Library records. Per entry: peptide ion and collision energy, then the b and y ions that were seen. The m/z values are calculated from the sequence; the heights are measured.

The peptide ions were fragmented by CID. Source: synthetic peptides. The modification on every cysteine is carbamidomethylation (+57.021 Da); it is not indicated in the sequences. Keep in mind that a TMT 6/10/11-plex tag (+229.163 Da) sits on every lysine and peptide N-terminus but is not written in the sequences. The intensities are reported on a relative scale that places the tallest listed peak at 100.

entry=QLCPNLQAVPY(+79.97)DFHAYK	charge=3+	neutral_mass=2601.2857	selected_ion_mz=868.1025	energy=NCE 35
- 358.229 : 3 (b1)
- 374.221 : 2 (y4^2)
- 376.276 : 20 (y1)
- 447.755 : 5 (y5^2)
- 471.313 : 5 (b2)
- 505.269 : 2 (y6^2)
- 539.339 : 11 (y2)
- 610.376 : 15 (y3)
- 626.784 : 3 (y7^2)
- 631.344 : 22 (b3)
- 675.310 : 100 (y8^2)
- 724.844 : 12 (y9^2)
- 728.396 : 3 (b4)
- 747.435 : 9 (y4)
- 760.363 : 11 (y10^2)
- 824.392 : 7 (y11^2)
- 842.439 : 18 (b5)
- 894.503 : 7 (y5)
- 937.956 : 1 (y13^2)
- 955.523 : 10 (b6)
- 986.482 : 6 (y14^2)
- 996.966 : 7 (b14^2)
- 1009.530 : 4 (y6)
- 1032.484 : 6 (b15^2)
- 1066.497 : 3 (y15^2)
- 1083.582 : 6 (b7)
- 1114.016 : 8 (b16^2)
- 1123.039 : 2 (y16^2)
- 1154.619 : 16 (b8)
- 1252.560 : 7 (y7)
- 1253.687 : 44 (b9)
- 1349.613 : 36 (y8)
- 1350.740 : 19 (b10)
- 1448.681 : 4 (y9)
- 1519.718 : 1 (y10)
- 1708.797 : 1 (b12)
$$$$

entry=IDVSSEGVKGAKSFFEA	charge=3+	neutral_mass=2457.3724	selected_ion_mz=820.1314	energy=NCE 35
- 343.254 : 9 (b1)
- 458.281 : 52 (b2)
- 557.350 : 10 (b3)
- 644.382 : 10 (b4)
- 687.406 : 28 (b9^2)
- 715.916 : 9 (b10^2)
- 721.924 : 28 (y9^2)
- 731.414 : 7 (b5)
- 751.435 : 10 (b11^2)
- 771.458 : 5 (y10^2)
- 799.969 : 67 (y11^2)
- 860.456 : 22 (b6)
- 864.490 : 5 (y12^2)
- 908.006 : 12 (y13^2)
- 917.478 : 14 (b7)
- 930.064 : 3 (b12^2)
- 951.522 : 33 (y14^2)
- 957.524 : 16 (y6)
- 973.580 : 2 (b13^2)
- 1001.057 : 100 (y15^2)
- 1016.546 : 10 (b8)
- 1028.561 : 10 (y7)
- 1058.570 : 53 (y16^2)
- 1085.583 : 24 (y8)
- 1442.841 : 5 (y9)
$$$$

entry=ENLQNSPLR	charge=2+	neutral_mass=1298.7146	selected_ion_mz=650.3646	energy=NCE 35
- 236.648 : 2 (y4^2)
- 357.698 : 3 (y6^2)
- 359.213 : 36 (b1)
- 385.256 : 20 (y3)
- 472.288 : 24 (y4)
- 473.256 : 45 (b2)
- 586.331 : 68 (y5)
- 714.389 : 99 (y6)
- 827.473 : 36 (y7)
- 828.441 : 68 (b5)
- 915.473 : 100 (b6)
- 941.516 : 77 (y8)
- 1012.526 : 4 (b7)
- 1125.610 : 51 (b8)
$$$$